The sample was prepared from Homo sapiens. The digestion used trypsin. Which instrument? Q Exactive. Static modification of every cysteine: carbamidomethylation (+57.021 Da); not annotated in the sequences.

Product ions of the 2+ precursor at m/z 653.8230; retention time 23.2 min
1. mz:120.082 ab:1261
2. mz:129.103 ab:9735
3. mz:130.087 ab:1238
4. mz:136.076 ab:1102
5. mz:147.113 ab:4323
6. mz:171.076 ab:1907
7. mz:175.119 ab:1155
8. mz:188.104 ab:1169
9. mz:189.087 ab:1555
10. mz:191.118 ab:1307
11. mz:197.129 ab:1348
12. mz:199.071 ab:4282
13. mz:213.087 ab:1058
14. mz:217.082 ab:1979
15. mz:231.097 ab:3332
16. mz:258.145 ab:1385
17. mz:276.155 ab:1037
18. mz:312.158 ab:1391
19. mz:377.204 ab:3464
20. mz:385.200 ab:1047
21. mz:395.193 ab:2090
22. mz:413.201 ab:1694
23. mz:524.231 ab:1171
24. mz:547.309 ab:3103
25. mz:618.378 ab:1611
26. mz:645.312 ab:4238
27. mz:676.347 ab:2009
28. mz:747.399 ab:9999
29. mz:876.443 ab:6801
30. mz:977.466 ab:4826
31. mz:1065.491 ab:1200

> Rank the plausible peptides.
ESLTEAEVATEK
Match confidence: very strong, 99%

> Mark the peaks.
129.103,y1-H2O
130.087,y1-NH3
147.113,y1
189.087,a2
199.071,b2-H2O
213.087,internal-TE-H2O
217.082,b2
231.097,internal-TE
258.145,y2-H2O
276.155,y2
312.158,b3-H2O
377.204,y3
413.201,b4-H2O
547.309,y5
645.312,p-NH3^2
676.347,y6
747.399,y7
876.443,y8
977.466,y9

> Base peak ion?
The identity of the m/z 747.399 peak is y7: the last 7 residues (AEVATEK), charge 1+.

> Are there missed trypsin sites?
No missed cleavages.